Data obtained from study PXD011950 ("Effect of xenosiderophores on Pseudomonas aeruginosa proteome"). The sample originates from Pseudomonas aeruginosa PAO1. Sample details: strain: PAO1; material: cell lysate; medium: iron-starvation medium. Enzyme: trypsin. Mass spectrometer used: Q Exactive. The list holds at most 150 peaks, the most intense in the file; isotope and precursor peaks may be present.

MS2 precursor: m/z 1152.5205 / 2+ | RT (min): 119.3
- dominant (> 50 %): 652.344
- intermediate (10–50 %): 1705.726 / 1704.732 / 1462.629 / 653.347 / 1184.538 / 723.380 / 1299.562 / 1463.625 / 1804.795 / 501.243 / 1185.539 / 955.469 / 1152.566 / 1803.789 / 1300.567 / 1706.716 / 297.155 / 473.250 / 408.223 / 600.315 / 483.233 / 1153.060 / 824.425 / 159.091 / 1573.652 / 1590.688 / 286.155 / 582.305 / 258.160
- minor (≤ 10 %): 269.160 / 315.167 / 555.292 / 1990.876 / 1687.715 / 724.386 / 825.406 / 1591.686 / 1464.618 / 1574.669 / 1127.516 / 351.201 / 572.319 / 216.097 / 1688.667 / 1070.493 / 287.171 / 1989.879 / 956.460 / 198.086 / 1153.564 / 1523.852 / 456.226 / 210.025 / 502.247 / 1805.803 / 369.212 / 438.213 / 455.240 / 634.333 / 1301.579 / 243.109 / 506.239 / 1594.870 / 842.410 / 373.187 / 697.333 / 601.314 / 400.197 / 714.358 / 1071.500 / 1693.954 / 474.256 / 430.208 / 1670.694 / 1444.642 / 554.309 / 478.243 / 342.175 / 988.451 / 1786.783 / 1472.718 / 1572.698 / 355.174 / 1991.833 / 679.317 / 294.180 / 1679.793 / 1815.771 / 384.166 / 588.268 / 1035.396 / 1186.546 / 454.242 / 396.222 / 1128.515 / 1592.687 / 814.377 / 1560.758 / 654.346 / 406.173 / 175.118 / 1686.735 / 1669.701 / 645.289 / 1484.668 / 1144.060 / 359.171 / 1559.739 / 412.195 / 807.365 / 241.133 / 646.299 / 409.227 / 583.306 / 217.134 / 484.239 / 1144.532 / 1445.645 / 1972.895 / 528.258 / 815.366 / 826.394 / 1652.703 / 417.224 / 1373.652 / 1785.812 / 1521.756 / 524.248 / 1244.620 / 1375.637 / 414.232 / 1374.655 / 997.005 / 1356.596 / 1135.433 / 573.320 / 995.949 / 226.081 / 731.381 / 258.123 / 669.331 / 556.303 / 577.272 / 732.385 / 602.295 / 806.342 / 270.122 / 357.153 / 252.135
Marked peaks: 294.180 [y2 +FK] | 351.201 [y3 +G] | 408.223 [y4 +G] | 555.292 [y5 +F] | 652.344 [y6 +P] | 723.380 [y7 +A] | 824.425 [y8 +T] | 955.469 [y9 +M] | 1070.493 [y10 +D] | 1127.516 [y11 +G] | 1184.538 [y12 +G] | 1299.562 [y13 +D] | 1462.629 [y14 +Y] | 1590.688 [y15 +Q] | 1704.732 [y16 +N] | 1803.789 [y17 +V] | 1989.879 [y18 +W] | 216.097 [b3 +AGS] | 315.167 [b4 +V] | 501.243 [b5 +W] | 600.315 [b6 +V] | 714.358 [b7 +N] | 842.410 [b8 +Q] | 1652.703 [b16] | 1573.652 [y15-NH3] | 1686.735 [y16-H2O] | 1687.715 [y16-NH3] | 1786.783 [y17-NH3] | 198.086 [b3-H2O] | 297.155 [b4-H2O] | 483.233 [b5-H2O] | 582.305 [b6-H2O] | 697.333 [b7-NH3] | 988.451 [b9-NH3] | 287.171 [a4] | 473.250 [a5] | 572.319 [a6] | 243.109 [internal NQ] | 258.160 [internal VW-CO] | 286.155 [internal VW] | 342.175 [internal VNQ] | 355.174 [internal SVW-H2O] | 359.171 [internal PFGG] | 373.187 [internal SVW] | 400.197 [internal WVN] | 406.173 [internal NQY] | 430.208 [internal GSVW] | 506.239 [internal PFGGF] | 528.258 [internal WVNQ] | 159.091 [immonium W] | 409.227 [y4 13C] | 474.256 [a5 13C] | 484.239 [b5-H2O 13C] | 502.247 [b5 13C] | 573.320 [a6 13C] | 583.306 [b6-H2O 13C] | 601.314 [b6 13C] | 653.347 [y6 13C] | 654.346 [y6 13C2] | 724.386 [y7 13C] | 1071.500 [y10 13C] | 1128.515 [y11 13C] | 1185.539 [y12 13C] | 1186.546 [y12 13C2] | 1300.567 [y13 13C] | 1301.579 [y13 13C2] | 1463.625 [y14 13C] | 1464.618 [y14 13C2] | 1591.686 [y15 13C] | 1592.687 [y15 13C2] | 1705.726 [y16 13C] | 1706.716 [y16 13C2] | 1804.795 [y17 13C] | 1805.803 [y17 13C2] | 1990.876 [y18 13C]
Potential peptides:
#1 AGSVWVNQYDGGDMTAPFGGFK, probability 99%
Modifications: none
Theoretical neutral mass: 2303.0317 Da
Mass error: -2.3 ppm
Explained intensity: 80%
Bonds covered: 18 of 21
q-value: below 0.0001
From protein: Probable aldehyde dehydrogenase (PA5312, Q9HTP2)
Location: 450-471
Species: Pseudomonas aeruginosa
Residues the ladder does not order: A1-S3, F21-K22